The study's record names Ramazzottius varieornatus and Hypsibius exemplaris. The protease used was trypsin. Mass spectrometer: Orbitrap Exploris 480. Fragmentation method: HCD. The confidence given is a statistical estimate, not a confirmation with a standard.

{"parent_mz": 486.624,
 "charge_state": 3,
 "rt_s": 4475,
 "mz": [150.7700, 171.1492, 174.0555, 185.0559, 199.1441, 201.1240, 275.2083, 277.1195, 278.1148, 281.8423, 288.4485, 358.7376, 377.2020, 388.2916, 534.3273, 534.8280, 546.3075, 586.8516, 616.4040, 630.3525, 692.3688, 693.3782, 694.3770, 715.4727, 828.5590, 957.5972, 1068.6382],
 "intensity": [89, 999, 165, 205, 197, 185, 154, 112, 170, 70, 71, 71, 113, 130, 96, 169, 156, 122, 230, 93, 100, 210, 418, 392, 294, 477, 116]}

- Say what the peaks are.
  171.15,a2
199.14,b2
275.21,y2
388.29,y3
534.33,y9-H2O++
534.83,y9-NH3++
586.85,y10++
616.40,y5
715.47,y6
828.56,y7
957.60,y8
1068.64,y9-NH3

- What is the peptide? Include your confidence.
  VVSSQEIVDIIKK [high, 99%]

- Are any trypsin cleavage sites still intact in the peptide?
  Yes; the enzyme missed 1, after K12.

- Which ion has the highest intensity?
  The peak at m/z 171.1492 is the ion a2, which here means the first 2 residues (VV), charge 1+, minus CO.